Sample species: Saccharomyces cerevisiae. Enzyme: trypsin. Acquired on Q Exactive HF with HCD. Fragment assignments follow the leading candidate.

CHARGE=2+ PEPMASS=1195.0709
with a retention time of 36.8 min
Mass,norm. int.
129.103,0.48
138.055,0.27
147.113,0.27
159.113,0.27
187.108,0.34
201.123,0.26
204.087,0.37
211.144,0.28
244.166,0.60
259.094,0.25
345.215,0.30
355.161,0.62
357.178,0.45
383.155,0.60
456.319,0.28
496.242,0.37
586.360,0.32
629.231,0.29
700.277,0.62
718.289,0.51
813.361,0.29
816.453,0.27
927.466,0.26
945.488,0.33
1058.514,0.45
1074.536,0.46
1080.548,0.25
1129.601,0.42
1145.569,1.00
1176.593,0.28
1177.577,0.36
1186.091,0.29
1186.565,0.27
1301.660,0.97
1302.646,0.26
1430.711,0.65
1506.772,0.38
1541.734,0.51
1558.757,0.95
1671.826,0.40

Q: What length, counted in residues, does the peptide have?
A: 23 residues.

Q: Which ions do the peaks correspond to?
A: 147.113 -> y_1; 244.166 -> y_2; 345.215 -> y_3; 586.360 -> y_6; 816.453 -> y_8; 945.488 -> y_9; 1074.536 -> y_10; 1145.569 -> y_11; 1301.660 -> y_13; 1430.711 -> y_14; 1558.757 -> y_15; 1671.826 -> y_16; 187.108 -> b_2; 718.289 -> b_7; 129.103 -> y_1-H2O; 927.466 -> y_9-H2O; 1541.734 -> y_15-NH3; 629.231 -> b_6-H2O; 700.277 -> b_7-H2O; 813.361 -> b_8-H2O; 159.113 -> a_2; 1186.565 -> prec-NH3 2+; 259.094 -> int(EE); 357.178 -> int(EGVA)

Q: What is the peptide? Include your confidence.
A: SVEESDAIQEGVAEETEGIATPK (near certain, 99%)

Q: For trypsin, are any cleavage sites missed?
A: Missed cleavages: none.